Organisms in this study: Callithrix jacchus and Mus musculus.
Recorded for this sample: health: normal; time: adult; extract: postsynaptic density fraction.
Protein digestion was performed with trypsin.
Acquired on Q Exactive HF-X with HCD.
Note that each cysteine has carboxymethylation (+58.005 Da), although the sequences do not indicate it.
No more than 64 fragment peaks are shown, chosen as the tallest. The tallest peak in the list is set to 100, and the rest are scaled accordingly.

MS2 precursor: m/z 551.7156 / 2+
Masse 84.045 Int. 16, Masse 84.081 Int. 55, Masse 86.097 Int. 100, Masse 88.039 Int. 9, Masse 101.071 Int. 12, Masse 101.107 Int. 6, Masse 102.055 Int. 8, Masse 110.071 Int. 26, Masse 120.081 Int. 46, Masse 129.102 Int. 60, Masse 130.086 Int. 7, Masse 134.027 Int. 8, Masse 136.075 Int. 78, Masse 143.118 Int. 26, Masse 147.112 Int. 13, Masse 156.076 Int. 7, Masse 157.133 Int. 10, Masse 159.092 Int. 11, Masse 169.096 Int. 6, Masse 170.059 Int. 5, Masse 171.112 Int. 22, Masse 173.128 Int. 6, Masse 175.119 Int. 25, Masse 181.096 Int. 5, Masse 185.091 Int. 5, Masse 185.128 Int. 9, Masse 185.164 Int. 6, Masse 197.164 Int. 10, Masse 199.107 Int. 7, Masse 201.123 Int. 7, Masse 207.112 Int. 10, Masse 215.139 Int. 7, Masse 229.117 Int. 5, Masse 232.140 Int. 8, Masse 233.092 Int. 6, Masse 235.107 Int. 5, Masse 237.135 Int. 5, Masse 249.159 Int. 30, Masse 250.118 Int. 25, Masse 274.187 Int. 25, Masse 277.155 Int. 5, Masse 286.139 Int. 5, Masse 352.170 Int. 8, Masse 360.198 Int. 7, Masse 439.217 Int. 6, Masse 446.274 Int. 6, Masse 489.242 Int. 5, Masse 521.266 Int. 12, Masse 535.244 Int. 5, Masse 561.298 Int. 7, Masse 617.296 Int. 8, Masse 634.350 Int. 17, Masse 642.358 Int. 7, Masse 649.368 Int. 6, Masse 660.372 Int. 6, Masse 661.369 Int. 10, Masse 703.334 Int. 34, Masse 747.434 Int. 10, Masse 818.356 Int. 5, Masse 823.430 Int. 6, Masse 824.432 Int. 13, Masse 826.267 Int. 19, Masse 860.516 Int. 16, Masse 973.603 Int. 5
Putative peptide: YLCCDDVR, probability 85%; else anything else, probability 15%
Mods: only the fixed ones
Chemical formula: C44H67N11O18S2
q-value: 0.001
Protein match: Ras association (RalGDS/AF-6) and pleckstrin homology domains 1 (RAPH1, A0A2R8MGF7)
Neutral mass: 1101.417 Da
Fragment assignments: 86.097 -> imm L/I; 88.039 -> imm D; 136.075 -> imm Y; 175.119 -> y1; 249.159 -> a2; 274.187 -> y2; 277.155 -> b2; 826.267 -> y6